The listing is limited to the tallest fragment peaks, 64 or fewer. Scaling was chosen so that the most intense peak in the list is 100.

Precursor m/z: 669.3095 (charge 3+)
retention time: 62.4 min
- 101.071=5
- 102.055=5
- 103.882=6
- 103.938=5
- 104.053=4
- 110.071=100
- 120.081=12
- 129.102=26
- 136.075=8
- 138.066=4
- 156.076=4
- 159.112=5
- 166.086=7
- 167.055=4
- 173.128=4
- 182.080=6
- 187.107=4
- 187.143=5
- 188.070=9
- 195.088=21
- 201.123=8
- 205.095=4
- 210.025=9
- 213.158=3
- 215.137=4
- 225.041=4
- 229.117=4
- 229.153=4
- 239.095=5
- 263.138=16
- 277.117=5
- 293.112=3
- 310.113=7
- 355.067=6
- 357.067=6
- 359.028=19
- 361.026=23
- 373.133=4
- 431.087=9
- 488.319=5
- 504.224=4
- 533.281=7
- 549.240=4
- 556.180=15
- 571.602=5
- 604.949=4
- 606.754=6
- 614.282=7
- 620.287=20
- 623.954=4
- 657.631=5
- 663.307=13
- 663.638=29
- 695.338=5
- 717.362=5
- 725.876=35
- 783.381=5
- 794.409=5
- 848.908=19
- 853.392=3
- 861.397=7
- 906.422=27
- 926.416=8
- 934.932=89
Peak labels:
immonium H	110.071
y15++	934.932
y11++	725.876
prec-NH3+++	663.638
y14++	906.422
b2	195.088
y13++	848.908
b5	556.180
prec-H2O+++	663.307
immonium F	120.081
y15-NH3++	926.416
y1	166.086
b3	310.113
y8++	533.281
b10++	606.754
y2-H2O	277.117
immonium Q	101.071
immonium E	102.055
y12++	783.381
y11-NH3++	717.362
immonium M	104.053
b9++	549.240
internal VI	213.158
Top candidate: HGDMDQKERDVIMREF
Match probability: 99%
Error: -3.9 ppm
Matched intensity: 59%
Backbone bonds with an ion: 9 of 15
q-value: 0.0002

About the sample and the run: The sample under study is from Homo sapiens. Experimental condition: material: prefrontal cortex, sarkosyl-insoluble filament extract; clinical group: FTLD-TDP type C; extract: sarkosyl-insoluble, chymotrypsin digest; fraction: 1. Digestion: chymotrypsin. Acquisition details: instrument Q Exactive Plus, fragmentation HCD.